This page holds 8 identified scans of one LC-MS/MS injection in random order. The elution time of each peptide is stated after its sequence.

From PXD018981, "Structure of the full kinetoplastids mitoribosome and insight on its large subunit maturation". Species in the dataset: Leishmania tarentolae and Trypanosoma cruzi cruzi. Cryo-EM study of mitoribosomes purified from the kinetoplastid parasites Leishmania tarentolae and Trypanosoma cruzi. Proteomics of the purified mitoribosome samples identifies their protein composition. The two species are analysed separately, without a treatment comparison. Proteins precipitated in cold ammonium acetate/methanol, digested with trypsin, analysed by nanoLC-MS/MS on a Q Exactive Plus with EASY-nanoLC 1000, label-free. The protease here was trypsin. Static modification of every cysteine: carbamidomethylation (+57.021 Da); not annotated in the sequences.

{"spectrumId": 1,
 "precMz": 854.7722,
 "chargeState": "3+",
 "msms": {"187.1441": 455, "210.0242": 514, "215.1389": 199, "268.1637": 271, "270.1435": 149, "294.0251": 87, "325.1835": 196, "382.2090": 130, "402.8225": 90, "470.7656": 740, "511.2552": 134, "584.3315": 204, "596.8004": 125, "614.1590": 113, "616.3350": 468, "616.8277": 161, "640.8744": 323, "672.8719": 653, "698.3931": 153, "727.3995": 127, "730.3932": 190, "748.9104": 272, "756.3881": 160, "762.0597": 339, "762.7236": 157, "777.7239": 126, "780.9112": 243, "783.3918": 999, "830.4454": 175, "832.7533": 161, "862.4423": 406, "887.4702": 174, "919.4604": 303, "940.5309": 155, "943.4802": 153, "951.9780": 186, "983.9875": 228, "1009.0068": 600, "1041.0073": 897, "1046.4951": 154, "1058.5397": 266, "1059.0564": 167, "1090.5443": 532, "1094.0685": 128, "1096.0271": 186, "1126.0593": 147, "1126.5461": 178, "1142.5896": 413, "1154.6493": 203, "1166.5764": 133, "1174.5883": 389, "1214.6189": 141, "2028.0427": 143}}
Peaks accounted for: y(21)+++ (783.3918) | y(18)++ (1041.0073) | y(12)++ (672.8719) | y(18)-CH4SO++ (1009.0068) | y(19)++ (1090.5443) | y(11)++ (616.3350) | a(2) (187.1441) | y(21)-CH4SO++ (1142.5896) | y(15)++ (862.4423) | y(21)++ (1174.5883) | y(12)-CH4SO++ (640.8744) | y(16)++ (919.4604) | y(14)-CH4SO++ (748.9104) | internal-PAV (268.1637) | y(19)-CH4SO++ (1058.5397) | y(14)++ (780.9112) | y(17)++ (983.9875) | y(11)-CH4SO++ (584.3315) | b(2) (215.1389) | y(13)++ (730.3932) | y(15)-CH4SO++ (830.4454) | y(16)-CH4SO++ (887.4702) | y(13)-CH4SO++ (698.3931) | internal-TPA (270.1435) | y(20)++ (1126.0593) | y(11)-NH3 (1214.6189) | internal-PAVN (382.2090)
Top candidate: LTPAVNENYTDIPVSNM(+15.99)RATIAR
Estimated probability: 99%
Elution time: 95.2 minutes

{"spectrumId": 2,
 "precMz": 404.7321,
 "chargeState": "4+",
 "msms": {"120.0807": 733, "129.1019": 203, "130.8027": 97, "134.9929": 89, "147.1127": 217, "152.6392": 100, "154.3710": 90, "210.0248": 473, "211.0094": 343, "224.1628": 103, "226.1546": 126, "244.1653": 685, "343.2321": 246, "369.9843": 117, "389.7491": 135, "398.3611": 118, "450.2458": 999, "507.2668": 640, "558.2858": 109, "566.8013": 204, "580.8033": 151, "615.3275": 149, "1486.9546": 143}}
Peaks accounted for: b(7)++ (450.2458) | imm(F) (120.0807) | y(2) (244.1653) | b(8)++ (507.2668) | y(3) (343.2321) | y(1) (147.1127) | y(1)-H2O (129.1019) | b(9)++ (580.8033) | y(2)-H2O (226.1546)
Top candidate: RRWALTDNFLVPK
Estimated probability: 99%
Elution time: 111.2 minutes

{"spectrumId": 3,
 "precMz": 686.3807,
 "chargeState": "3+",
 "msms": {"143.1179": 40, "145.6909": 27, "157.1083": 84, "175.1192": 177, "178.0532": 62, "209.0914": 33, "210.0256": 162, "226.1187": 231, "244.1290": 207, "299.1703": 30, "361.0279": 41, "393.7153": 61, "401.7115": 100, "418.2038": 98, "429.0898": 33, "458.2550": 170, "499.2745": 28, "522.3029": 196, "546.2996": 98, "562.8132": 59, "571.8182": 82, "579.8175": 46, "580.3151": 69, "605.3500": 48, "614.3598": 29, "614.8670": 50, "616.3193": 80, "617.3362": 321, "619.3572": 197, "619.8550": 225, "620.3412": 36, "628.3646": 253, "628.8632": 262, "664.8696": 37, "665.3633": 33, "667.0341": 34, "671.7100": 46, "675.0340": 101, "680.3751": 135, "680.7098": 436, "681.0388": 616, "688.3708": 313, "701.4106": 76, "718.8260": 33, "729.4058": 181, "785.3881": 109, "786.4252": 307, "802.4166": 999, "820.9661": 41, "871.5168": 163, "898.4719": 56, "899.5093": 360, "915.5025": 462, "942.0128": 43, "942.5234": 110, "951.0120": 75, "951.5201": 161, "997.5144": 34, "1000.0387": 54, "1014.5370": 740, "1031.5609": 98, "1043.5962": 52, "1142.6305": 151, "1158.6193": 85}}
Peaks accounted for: y(7) (802.4166) | b(10) (1014.5370) | p-NH3+++ isotope (681.0388) | y(8) (915.5025) | p-NH3+++ (680.7098) | b(9) (899.5093) | y(5) (617.3362) | y(6) (688.3708) | b(8) (786.4252) | b(12)++ isotope (628.8632) | b(12)++ (628.3646) | b(12)-NH3++ (619.8550) | internal-DK (244.1290) | b(12)-H2O++ (619.3572) | y(9)++ (522.3029) | b(7) (729.4058) | y(1) (175.1192) | y(8)++ (458.2550) | a(9) (871.5168) | y(18)++ isotope (951.5201) | b(11) (1142.6305) | p-H2O+++ (680.3751) | y(7)-NH3 (785.3881) | y(7)++ (401.7115) | y(4) (546.2996) | y(3) (418.2038) | y(10) (1158.6193) | y(1)-H2O (157.1083) | b(11)++ (571.8182) | b(6) (616.3193) | a(7) (701.4106) | y(18)++ (951.0120) | b(8)++ (393.7153) | b(11)-H2O++ (562.8132) | y(8)-NH3 (898.4719) | y(9) (1043.5962) | y(10)++ (579.8175) | b(18)++ (942.0128) | y(12)++ (664.8696) | b(10)-NH3 (997.5144) | internal-INA (299.1703)
Top candidate: RPFTGGLGLDKINAAKNER
Estimated probability: 99%
Elution time: 77.8 minutes

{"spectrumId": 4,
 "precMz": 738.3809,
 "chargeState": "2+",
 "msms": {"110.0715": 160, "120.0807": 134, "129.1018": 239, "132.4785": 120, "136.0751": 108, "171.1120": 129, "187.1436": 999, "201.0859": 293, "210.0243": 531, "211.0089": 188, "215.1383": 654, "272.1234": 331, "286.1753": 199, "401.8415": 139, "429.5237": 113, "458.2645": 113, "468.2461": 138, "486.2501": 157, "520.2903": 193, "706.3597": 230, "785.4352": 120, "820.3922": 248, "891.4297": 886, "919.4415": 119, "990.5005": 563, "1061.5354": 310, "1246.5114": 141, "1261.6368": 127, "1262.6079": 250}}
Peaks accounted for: a(2) (187.1436) | y(8) (891.4297) | b(2) (215.1383) | y(9) (990.5005) | internal-AEA (272.1234) | y(10) (1061.5354) | internal-AE (201.0859) | y(7) (820.3922) | y(6) (706.3597) | b(3) (286.1753) | y(4) (520.2903) | b(5) (486.2501) | b(5)-H2O (468.2461) | internal-AV (171.1120)
Top candidate: TLAEAVANGEMTLR
Estimated probability: 99%
Elution time: 109.0 minutes

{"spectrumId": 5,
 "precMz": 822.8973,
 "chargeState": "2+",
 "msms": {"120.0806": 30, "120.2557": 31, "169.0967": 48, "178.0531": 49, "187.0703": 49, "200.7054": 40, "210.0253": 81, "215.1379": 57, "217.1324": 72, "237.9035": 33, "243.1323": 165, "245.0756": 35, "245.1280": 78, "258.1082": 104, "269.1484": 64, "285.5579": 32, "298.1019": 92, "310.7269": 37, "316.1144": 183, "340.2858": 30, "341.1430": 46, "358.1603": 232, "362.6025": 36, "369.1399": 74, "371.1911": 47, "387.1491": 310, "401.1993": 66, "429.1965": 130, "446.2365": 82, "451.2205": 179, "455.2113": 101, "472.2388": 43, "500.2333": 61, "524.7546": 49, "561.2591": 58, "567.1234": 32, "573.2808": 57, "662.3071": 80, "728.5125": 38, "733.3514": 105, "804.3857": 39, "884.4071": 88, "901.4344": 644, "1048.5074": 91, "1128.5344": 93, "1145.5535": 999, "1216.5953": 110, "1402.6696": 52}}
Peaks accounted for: y(11) (1145.5535) | y(9) (901.4344) | internal-EDAA (387.1491) | b(3) (358.1603) | internal-EDA (316.1144) | y(9)++ (451.2205) | b(2) (243.1323) | b(4) (429.1965) | y(12) (1216.5953) | y(7) (733.3514) | internal-DAA (258.1082) | y(11)-NH3 (1128.5344) | internal-EDA-H2O (298.1019) | y(10) (1048.5074) | y(9)-NH3 (884.4071) | y(4) (446.2365) | y(6) (662.3071) | internal-PF (245.1280) | internal-PF-CO (217.1324) | a(4) (401.1993) | b(5) (500.2333) | y(5) (561.2591) | a(2) (215.1379) | y(11)++ (573.2808) | y(14) (1402.6696) | internal-DA (187.0703) | y(10)++ (524.7546) | internal-AP (169.0967) | a(5) (472.2388) | y(8) (804.3857) | internal-ED (245.0756) | imm(F) (120.0806)
Top candidate: IEDAAPFPAATDNNAK
Estimated probability: 99%
Elution time: 77.1 minutes

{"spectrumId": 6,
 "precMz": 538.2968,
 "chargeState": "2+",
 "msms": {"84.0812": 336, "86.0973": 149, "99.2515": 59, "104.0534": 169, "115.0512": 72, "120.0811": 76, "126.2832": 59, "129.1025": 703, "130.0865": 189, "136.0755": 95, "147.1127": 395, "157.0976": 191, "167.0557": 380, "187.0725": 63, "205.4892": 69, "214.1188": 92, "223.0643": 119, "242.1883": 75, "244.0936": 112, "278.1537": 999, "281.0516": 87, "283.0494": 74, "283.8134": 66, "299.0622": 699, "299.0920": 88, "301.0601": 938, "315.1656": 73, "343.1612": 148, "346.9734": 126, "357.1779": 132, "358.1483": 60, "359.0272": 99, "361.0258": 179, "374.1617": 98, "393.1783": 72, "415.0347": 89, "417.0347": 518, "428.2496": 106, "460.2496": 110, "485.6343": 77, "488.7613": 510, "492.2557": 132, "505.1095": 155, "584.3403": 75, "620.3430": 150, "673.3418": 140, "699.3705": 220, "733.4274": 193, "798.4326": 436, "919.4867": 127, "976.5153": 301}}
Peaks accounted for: y(2) (278.1537) | a(2) (129.1025) | y(9)++ (488.7613) | b(8) (798.4326) | y(1) (147.1127) | imm(K-NH3) (84.0812) | y(9) (976.5153) | y(6) (733.4274) | b(2) (157.0976) | y(1)-NH3 (130.0865) | imm(M) (104.0534) | y(5) (620.3430) | imm(L/I) (86.0973) | b(4) (343.1612) | internal-GGEL (357.1779) | y(8) (919.4867) | internal-GGE (244.0936) | y(8)++ (460.2496) | internal-GELK (428.2496) | b(3) (214.1188) | internal-LK (242.1883) | b(6) (584.3403) | a(4) (315.1656) | y(3) (393.1783) | internal-GG (115.0512) | internal-GE (187.0725)
Top candidate: VGGELKVDMK
Estimated probability: 99%
Elution time: 53.9 minutes

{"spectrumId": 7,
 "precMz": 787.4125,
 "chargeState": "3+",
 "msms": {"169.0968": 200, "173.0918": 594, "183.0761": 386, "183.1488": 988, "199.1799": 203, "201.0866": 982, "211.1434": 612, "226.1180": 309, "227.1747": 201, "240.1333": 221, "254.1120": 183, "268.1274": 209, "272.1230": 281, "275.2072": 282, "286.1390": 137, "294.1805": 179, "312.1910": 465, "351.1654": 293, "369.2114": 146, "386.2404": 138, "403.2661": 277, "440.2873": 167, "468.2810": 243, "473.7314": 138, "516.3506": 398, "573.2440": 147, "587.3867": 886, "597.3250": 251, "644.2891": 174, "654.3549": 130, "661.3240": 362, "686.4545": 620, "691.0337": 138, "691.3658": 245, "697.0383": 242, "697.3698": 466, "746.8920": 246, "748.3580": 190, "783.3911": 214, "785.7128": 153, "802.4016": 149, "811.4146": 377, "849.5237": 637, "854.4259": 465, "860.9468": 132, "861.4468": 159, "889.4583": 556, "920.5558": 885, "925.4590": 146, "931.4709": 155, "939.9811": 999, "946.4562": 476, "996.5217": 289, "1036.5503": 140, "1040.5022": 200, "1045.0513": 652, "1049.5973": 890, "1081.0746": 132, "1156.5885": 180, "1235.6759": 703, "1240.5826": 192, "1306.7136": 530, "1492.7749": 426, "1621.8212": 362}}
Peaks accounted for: y(17)++ (939.9811) | internal-PL-CO (183.1488) | b(2) (201.0866) | y(9) (1049.5973) | y(5) (587.3867) | y(8) (920.5558) | y(10) (1235.6759) | y(19)++ (1045.0513) | y(7) (849.5237) | y(6) (686.4545) | internal-PL (211.1434) | a(2) (173.0918) | y(16)++ (889.4583) | y(11) (1306.7136) | y(19)+++ isotope (697.3698) | internal-PLT (312.1910) | y(13) (1492.7749) | y(4) (516.3506) | b(2)-H2O (183.0761) | y(14)++ (811.4146) | y(14) (1621.8212) | b(4)-H2O (351.1654) | y(18)++ (996.5217) | y(2) (275.2072) | b(3) (272.1230) | y(3) (403.2661) | internal-PLTGVE (597.3250) | y(13)++ (746.8920) | internal-PLTGV (468.2810) | y(19)+++ (697.0383) | internal-AAP (240.1333) | internal-GVE-H2O (268.1274) | internal-AP (169.0968) | b(3)-H2O (254.1120) | internal-PLT-H2O (294.1805) | y(15)++ isotope (861.4468) | y(17)-NH3++ (931.4709) | y(14)-H2O++ (802.4016) | internal-PLTG (369.2114) | b(10) (925.4590) | y(3)-NH3 (386.2404) | internal-GVE (286.1390) | y(15)++ (860.9468)
Top candidate: EAAPLTGVEGEAWEAYVALQKK
Estimated probability: 99%
Elution time: 134.8 minutes

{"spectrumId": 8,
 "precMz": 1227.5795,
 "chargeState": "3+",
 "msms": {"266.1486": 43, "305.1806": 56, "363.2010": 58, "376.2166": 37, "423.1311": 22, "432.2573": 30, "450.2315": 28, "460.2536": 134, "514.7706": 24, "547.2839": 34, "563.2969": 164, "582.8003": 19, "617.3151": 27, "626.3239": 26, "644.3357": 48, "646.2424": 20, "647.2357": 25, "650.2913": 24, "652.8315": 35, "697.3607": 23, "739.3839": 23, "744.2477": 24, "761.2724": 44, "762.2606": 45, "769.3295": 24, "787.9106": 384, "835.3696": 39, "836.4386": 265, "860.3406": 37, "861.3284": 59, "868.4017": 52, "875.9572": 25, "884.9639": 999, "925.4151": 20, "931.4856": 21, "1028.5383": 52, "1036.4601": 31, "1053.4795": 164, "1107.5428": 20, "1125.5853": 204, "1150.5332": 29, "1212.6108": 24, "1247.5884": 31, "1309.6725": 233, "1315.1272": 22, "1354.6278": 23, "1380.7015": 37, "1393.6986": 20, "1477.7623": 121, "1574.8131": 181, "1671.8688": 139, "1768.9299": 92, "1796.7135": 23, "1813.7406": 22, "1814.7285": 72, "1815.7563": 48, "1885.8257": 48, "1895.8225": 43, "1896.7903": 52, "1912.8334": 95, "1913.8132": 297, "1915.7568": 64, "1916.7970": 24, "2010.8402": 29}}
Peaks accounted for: y(20)++ (884.9639) | y(18)++ (787.9106) | y(19)++ (836.4386) | y(15) (1309.6725) | y(13) (1125.5853) | y(18) (1574.8131) | b(9) (1053.4795) | y(13)++ (563.2969) | y(19) (1671.8688) | internal-PPPPA (460.2536) | y(17) (1477.7623) | b(17) (1912.8334) | y(20) (1768.9299) | internal-PPPA (363.2010) | y(3) (305.1806) | y(12) (1028.5383) | b(7) (868.4017) | internal-PPA (266.1486) | y(16) (1380.7015) | y(4) (376.2166) | internal-PPPAPS (547.2839) | b(9)-NH3 (1036.4601) | b(10) (1150.5332) | internal-PPAPS (450.2315) | y(20)-H2O++ (875.9572) | y(14) (1212.6108) | b(6) (769.3295) | y(12)++ (514.7706) | b(12) (1354.6278) | y(17)++ (739.3839) | b(16)-NH3 (1796.7135) | internal-CDF (423.1311) | b(16) (1813.7406) | y(11) (931.4856) | internal-PGFNDD (646.2424) | b(8) (925.4151)
Top candidate: FAKCDFVGQPGFNDDDVPPPPAPSPPPSAASAAASAK
Estimated probability: 99%
Elution time: 113.5 minutes